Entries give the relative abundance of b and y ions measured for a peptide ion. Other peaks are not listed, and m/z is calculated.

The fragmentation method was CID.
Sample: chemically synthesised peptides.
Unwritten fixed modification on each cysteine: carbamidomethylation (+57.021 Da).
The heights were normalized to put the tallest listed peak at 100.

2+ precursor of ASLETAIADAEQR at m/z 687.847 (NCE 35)
* 272.16: 1 = b3
* 303.18: 28 = y2
* 345.16: 1 = y6 2+
* 401.20: 8 = b4
* 432.22: 23 = y3
* 437.22: 1 = y8 2+
* 502.25: 8 = b5
* 503.26: 78 = y4
* 552.27: 2 = y10 2+
* 573.29: 41 = b6
* 608.81: 12 = y11 2+
* 618.28: 90 = y5
* 652.33: 2 = y12 2+
* 686.37: 1 = b7
* 689.32: 1 = y6
* 757.41: 36 = b8
* 802.41: 100 = y7
* 872.44: 15 = b9
* 873.44: 41 = y8
* 943.47: 16 = b10
* 974.49: 33 = y9
* 1072.52: 9 = b11
* 1103.53: 9 = y10
* 1200.57: 8 = b12
* 1216.62: 1 = y11
* 1303.65: 1 = y12

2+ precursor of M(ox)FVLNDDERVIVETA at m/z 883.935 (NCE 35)
* 295.11: 3 = b2
* 320.15: 5 = y3
* 394.18: 9 = b3
* 394.24: 9 = y7 2+
* 419.21: 8 = y4
* 507.26: 4 = b4
* 516.27: 1 = y9 2+
* 532.30: 3 = y5
* 568.76: 5 = b9 2+
* 573.79: 1 = y10 2+
* 618.29: 25 = b10 2+
* 621.31: 4 = b5
* 631.37: 3 = y6
* 674.83: 33 = b11 2+
* 687.35: 1 = y12 2+
* 724.37: 56 = b12 2+
* 736.33: 12 = b6
* 787.47: 4 = y7
* 788.89: 92 = b13 2+
* 810.42: 2 = y14 2+
* 839.41: 100 = b14 2+
* 851.36: 15 = b7
* 916.51: 5 = y8
* 980.40: 3 = b8
* 1031.54: 3 = y9
* 1136.50: 7 = b9
* 1146.56: 4 = y10
* 1235.57: 18 = b10
* 1260.61: 9 = y11
* 1348.66: 67 = b11
* 1373.69: 9 = y12
* 1447.72: 47 = b12
* 1472.76: 3 = y13
* 1576.77: 4 = b13
* 1619.83: 1 = y14

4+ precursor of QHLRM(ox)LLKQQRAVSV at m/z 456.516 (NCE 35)
* 133.57: 1 = b2 2+
* 179.11: 1 = b4 3+
* 205.12: 31 = y2
* 228.12: 1 = b5 3+
* 266.12: 2 = b2
* 266.17: 2 = y5 2+
* 268.16: 1 = b4 2+
* 304.19: 2 = y3
* 330.20: 1 = y6 2+
* 341.68: 3 = b5 2+
* 343.55: 3 = y9 3+
* 346.21: 4 = b8 3+
* 375.22: 4 = y4
* 379.21: 3 = b3
* 381.24: 5 = y10 3+
* 388.89: 4 = b9 3+
* 394.22: 30 = y7 2+
* 398.22: 8 = b6 2+
* 430.25: 4 = y11 3+
* 458.27: 1 = y8 2+
* 482.29: 97 = y12 3+
* 507.29: 5 = b12 3+
* 514.81: 14 = y9 2+
* 519.98: 100 = y13 3+
* 531.32: 7 = y5
* 540.32: 7 = b13 3+
* 565.67: 9 = y14 3+
* 569.33: 28 = b14 3+
* 571.36: 7 = y10 2+
* 582.84: 1 = b9 2+
* 644.87: 13 = y11 2+
* 646.87: 1 = b10 2+
* 659.38: 6 = y6
* 682.35: 3 = b5
* 760.44: 1 = b12 2+
* 779.47: 1 = y13 2+
* 787.44: 2 = y7
* 795.43: 4 = b6
* 848.00: 1 = y14 2+
* 853.49: 1 = b14 2+
* 908.51: 1 = b7
* 915.54: 1 = y8
* 1028.62: 1 = y9
* 1036.61: 1 = b8

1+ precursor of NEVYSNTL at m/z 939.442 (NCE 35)
* 343.16: 29 = b3
* 347.19: 3 = y3
* 434.22: 4 = y4
* 506.22: 31 = b4
* 593.26: 18 = b5
* 597.29: 51 = y5
* 696.36: 26 = y6
* 707.30: 20 = b6
* 808.35: 100 = b7
* 825.40: 2 = y7

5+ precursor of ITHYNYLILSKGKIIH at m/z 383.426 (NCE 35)
* 156.08: 14 = y1
* 170.78: 2 = y4 3+
* 191.63: 1 = y3 2+
* 215.14: 3 = b2
* 255.67: 2 = y4 2+
* 258.13: 1 = b4 2+
* 261.50: 1 = y7 3+
* 269.16: 3 = y2
* 284.18: 2 = y5 2+
* 299.20: 11 = y8 3+
* 315.16: 5 = b5 2+
* 336.89: 8 = y9 3+
* 348.23: 6 = y6 2+
* 352.20: 3 = b3
* 374.59: 26 = y10 3+
* 391.75: 26 = y7 2+
* 396.69: 14 = b6 2+
* 428.94: 5 = y11 3+
* 448.29: 100 = y8 2+
* 449.59: 12 = b11 3+
* 453.23: 26 = b7 2+
* 468.59: 3 = b12 3+
* 504.83: 29 = y9 2+
* 509.77: 4 = b8 2+
* 510.34: 3 = y4
* 511.29: 2 = b13 3+
* 515.26: 1 = b4
* 521.31: 2 = y13 3+
* 548.99: 1 = b14 3+
* 561.37: 4 = y10 2+
* 566.31: 1 = b9 2+
* 566.99: 4 = y14 3+
* 567.36: 4 = y5
* 629.30: 3 = b5
* 673.88: 1 = b11 2+
* 695.46: 1 = y6
* 766.44: 1 = b13 2+
* 782.49: 1 = y7
* 792.37: 11 = b6
* 879.52: 1 = b15 2+
* 905.45: 4 = b7

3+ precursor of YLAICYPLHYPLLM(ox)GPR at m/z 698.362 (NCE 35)
* 272.17: 1 = y2
* 277.15: 7 = b2
* 295.16: 1 = y5 2+
* 329.19: 1 = y3
* 348.19: 4 = b3
* 400.23: 1 = y7 2+
* 461.28: 2 = b4
* 476.23: 1 = y4
* 481.76: 1 = y8 2+
* 550.29: 1 = y9 2+
* 566.29: 1 = b9 2+
* 589.31: 1 = y5
* 606.83: 5 = y10 2+
* 621.31: 1 = b5
* 647.82: 2 = b10 2+
* 655.36: 5 = y11 2+
* 702.40: 1 = y6
* 736.89: 8 = y12 2+
* 752.89: 1 = b12 2+
* 784.37: 1 = b6
* 799.45: 2 = y7
* 809.43: 1 = b13 2+
* 816.90: 30 = y13 2+
* 908.97: 100 = y15 2+
* 911.46: 1 = b15 2+
* 962.51: 1 = y8
* 994.51: 1 = b8
* 1099.57: 1 = y9
* 1131.57: 1 = b9
* 1212.66: 1 = y10
* 1294.63: 1 = b10
* 1309.71: 1 = y11
* 1472.77: 1 = y12

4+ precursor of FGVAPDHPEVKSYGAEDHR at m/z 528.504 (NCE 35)
* 175.12: 1 = y1
* 186.09: 1 = y4 3+
* 205.10: 17 = b2
* 214.11: 1 = y3 2+
* 283.13: 1 = y7 3+
* 304.17: 12 = b3
* 312.14: 37 = y8 3+
* 312.18: 37 = y2
* 314.15: 1 = y5 2+
* 342.66: 1 = y6 2+
* 362.67: 2 = b7 2+
* 375.20: 8 = b4
* 387.86: 1 = y10 3+
* 393.20: 1 = b11 3+
* 411.20: 2 = b8 2+
* 422.22: 1 = b12 3+
* 424.19: 1 = y7 2+
* 427.20: 1 = y3
* 430.87: 1 = y11 3+
* 463.22: 9 = y12 3+
* 467.70: 3 = y8 2+
* 472.26: 1 = b5
* 475.72: 4 = b9 2+
* 495.58: 2 = b14 3+
* 508.91: 7 = y13 3+
* 519.26: 15 = b15 3+
* 547.25: 2 = y14 3+
* 556.25: 2 = y4
* 562.27: 1 = b16 3+
* 581.29: 3 = y10 2+
* 587.28: 1 = b6
* 589.30: 1 = b11 2+
* 600.61: 33 = b17 3+
* 603.28: 100 = y16 3+
* 627.28: 1 = y5
* 636.31: 78 = y17 3+
* 646.30: 2 = b18 3+
* 655.31: 78 = y18 3+
* 684.31: 2 = y6
* 694.33: 8 = y12 2+
* 724.34: 2 = b7
* 742.86: 1 = b14 2+
* 762.86: 2 = y13 2+
* 778.38: 1 = b15 2+
* 820.38: 2 = y14 2+
* 821.39: 1 = b8
* 847.37: 1 = y7
* 900.42: 1 = b17 2+
* 904.42: 1 = y16 2+
* 934.40: 1 = y8
* 950.44: 1 = b9
* 1049.51: 1 = b10
* 1387.66: 1 = y12

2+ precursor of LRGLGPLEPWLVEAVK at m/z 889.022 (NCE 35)
* 270.19: 3 = b2
* 317.22: 9 = y3
* 327.21: 1 = b3
* 440.30: 2 = b4
* 446.26: 12 = y4
* 467.28: 1 = b9 2+
* 471.28: 3 = y8 2+
* 497.32: 7 = b5
* 535.80: 1 = y9 2+
* 545.33: 12 = y5
* 560.32: 10 = b10 2+
* 592.34: 1 = y10 2+
* 594.37: 3 = b6
* 616.86: 33 = b11 2+
* 640.87: 2 = y11 2+
* 658.41: 10 = y6
* 666.40: 25 = b12 2+
* 669.38: 2 = y12 2+
* 707.46: 19 = b7
* 730.92: 38 = b13 2+
* 754.43: 19 = y14 2+
* 766.44: 61 = b14 2+
* 815.97: 16 = b15 2+
* 832.48: 7 = y15 2+
* 836.50: 100 = b8
* 844.49: 10 = y7
* 933.55: 5 = b9
* 941.55: 54 = y8
* 1070.59: 6 = y9
* 1119.63: 23 = b10
* 1183.67: 2 = y10
* 1232.71: 36 = b11
* 1280.72: 9 = y11
* 1331.78: 37 = b12
* 1337.75: 7 = y12
* 1450.83: 1 = y13
* 1460.83: 29 = b13
* 1507.85: 10 = y14
* 1531.86: 25 = b14
* 1630.93: 25 = b15

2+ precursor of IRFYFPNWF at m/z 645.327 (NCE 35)
* 270.19: 2 = b2
* 352.17: 10 = y2
* 364.20: 1 = b5 2+
* 417.26: 3 = b3
* 466.21: 2 = y3
* 562.79: 83 = b8 2+
* 563.26: 100 = y4
* 580.32: 12 = b4
* 710.33: 11 = y5
* 727.39: 50 = b5
* 824.45: 2 = b6
* 873.39: 3 = y6
* 938.49: 18 = b7
* 1020.46: 3 = y7
* 1124.57: 12 = b8
* 1176.56: 1 = y8

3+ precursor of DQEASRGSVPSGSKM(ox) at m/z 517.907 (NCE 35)
* 166.05: 15 = y1
* 191.09: 1 = y3 2+
* 219.60: 1 = y4 2+
* 244.09: 9 = b2
* 263.12: 3 = y5 2+
* 294.15: 1 = y2
* 311.65: 97 = y6 2+
* 344.16: 3 = b6 2+
* 361.18: 7 = y7 2+
* 373.14: 6 = b3
* 381.18: 4 = y3
* 404.70: 3 = y8 2+
* 416.18: 8 = b8 2+
* 433.21: 2 = y9 2+
* 438.20: 10 = y4
* 444.17: 11 = b4
* 465.72: 63 = b9 2+
* 511.26: 5 = y10 2+
* 514.24: 1 = b10 2+
* 525.23: 11 = y5
* 531.20: 4 = b5
* 554.77: 8 = y11 2+
* 557.76: 5 = b11 2+
* 586.27: 9 = b12 2+
* 590.29: 29 = y12 2+
* 622.29: 94 = y6
* 629.79: 16 = b13 2+
* 654.81: 34 = y13 2+
* 687.31: 3 = b6
* 693.83: 100 = b14 2+
* 718.84: 6 = y14 2+
* 721.35: 3 = y7
* 744.33: 1 = b7
* 808.39: 1 = y8
* 831.36: 8 = b8
* 865.41: 1 = y9
* 930.43: 50 = b9
* 1021.51: 1 = y10
* 1027.48: 1 = b10
* 1114.51: 1 = b11
* 1258.57: 1 = b13

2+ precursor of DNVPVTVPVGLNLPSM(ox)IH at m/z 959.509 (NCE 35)
* 269.16: 1 = y2
* 329.15: 1 = b3
* 416.20: 1 = y3
* 426.20: 1 = b4
* 499.26: 1 = y9 2+
* 503.23: 1 = y4
* 525.27: 2 = b5
* 597.32: 1 = y11 2+
* 600.28: 12 = y5
* 626.31: 3 = b6
* 646.86: 1 = y12 2+
* 697.38: 3 = y13 2+
* 713.37: 3 = y6
* 725.38: 33 = b7
* 795.44: 57 = y15 2+
* 822.44: 1 = b8
* 827.41: 5 = y7
* 844.97: 4 = y16 2+
* 902.00: 1 = y17 2+
* 921.50: 2 = b9
* 940.49: 2 = y8
* 978.53: 1 = b10
* 997.51: 7 = y9
* 1091.61: 2 = b11
* 1096.58: 1 = y10
* 1193.63: 100 = y11
* 1205.65: 1 = b12
* 1292.70: 5 = y12
* 1318.74: 6 = b13
* 1393.75: 5 = y13
* 1415.79: 1 = b14
* 1492.82: 1 = y14
* 1502.82: 1 = b15
* 1589.87: 3 = y15
* 1649.86: 1 = b16
* 1762.94: 1 = b17

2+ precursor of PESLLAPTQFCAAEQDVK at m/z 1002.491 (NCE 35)
* 314.13: 3 = b3
* 361.21: 1 = y3
* 427.22: 3 = b4
* 489.27: 2 = y4
* 534.24: 1 = y9 2+
* 540.30: 8 = b5
* 598.27: 1 = y10 2+
* 611.34: 23 = b6
* 618.31: 4 = y5
* 648.80: 1 = y11 2+
* 689.35: 6 = y6
* 697.32: 6 = y12 2+
* 708.39: 1 = b7
* 732.84: 2 = y13 2+
* 760.38: 5 = y7
* 789.39: 1 = y14 2+
* 809.44: 1 = b8
* 889.44: 4 = y16 2+
* 920.41: 7 = y8
* 937.50: 4 = b9
* 1067.48: 9 = y9
* 1084.57: 4 = b10
* 1195.54: 2 = y10
* 1244.60: 3 = b11
* 1296.59: 3 = y11
* 1315.64: 3 = b12
* 1386.67: 3 = b13
* 1393.64: 100 = y12
* 1464.68: 33 = y13
* 1515.71: 4 = b14
* 1577.76: 6 = y14
* 1643.77: 2 = b15
* 1690.85: 1 = y15
* 1758.80: 3 = b16
* 1777.88: 1 = y16
* 1857.87: 2 = b17

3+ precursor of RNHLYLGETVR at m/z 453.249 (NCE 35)
* 136.08: 8 = b2 2+
* 137.60: 1 = y2 2+
* 175.12: 5 = y1
* 188.12: 2 = y3 2+
* 204.61: 4 = b3 2+
* 252.64: 3 = y4 2+
* 261.15: 31 = b4 2+
* 271.15: 2 = b2
* 274.19: 2 = y2
* 281.15: 1 = y5 2+
* 337.70: 10 = y6 2+
* 342.68: 95 = b5 2+
* 375.24: 13 = y3
* 399.22: 60 = b6 2+
* 408.21: 42 = b3
* 419.23: 5 = y7 2+
* 427.74: 19 = b7 2+
* 475.77: 10 = y8 2+
* 492.26: 13 = b8 2+
* 504.28: 16 = y4
* 521.29: 35 = b4
* 542.78: 5 = b9 2+
* 544.30: 2 = y9 2+
* 561.30: 100 = y5
* 592.31: 2 = b10 2+
* 601.32: 3 = y10 2+
* 674.38: 67 = y6
* 684.36: 19 = b5
* 797.44: 2 = b6
* 837.45: 25 = y7
* 854.46: 2 = b7
* 950.53: 1 = y8
* 983.51: 1 = b8
* 1084.55: 1 = b9

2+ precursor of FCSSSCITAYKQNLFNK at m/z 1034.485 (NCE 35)
* 308.11: 4 = b2
* 395.14: 3 = b3
* 408.22: 17 = y3
* 482.17: 3 = b4
* 521.31: 11 = y4
* 563.31: 1 = y9 2+
* 569.20: 5 = b5
* 613.83: 2 = y10 2+
* 635.35: 22 = y5
* 653.28: 1 = b11 2+
* 670.37: 4 = y11 2+
* 717.31: 2 = b12 2+
* 729.23: 6 = b6
* 750.39: 10 = y12 2+
* 763.41: 35 = y6
* 774.33: 3 = b13 2+
* 793.90: 21 = y13 2+
* 830.88: 4 = b14 2+
* 837.42: 22 = y14 2+
* 842.32: 11 = b7
* 880.94: 57 = y15 2+
* 891.50: 69 = y7
* 904.41: 6 = b15 2+
* 960.95: 9 = y16 2+
* 961.43: 30 = b16 2+
* 1014.40: 11 = b9
* 1054.57: 59 = y8
* 1125.61: 54 = y9
* 1177.47: 14 = b10
* 1226.65: 100 = y10
* 1305.56: 6 = b11
* 1339.74: 26 = y11
* 1433.62: 15 = b12
* 1499.77: 16 = y12
* 1547.66: 11 = b13
* 1586.80: 10 = y13
* 1660.75: 19 = b14
* 1673.83: 5 = y14
* 1760.86: 10 = y15
* 1807.81: 9 = b15
* 1920.89: 1 = y16
* 1921.86: 1 = b16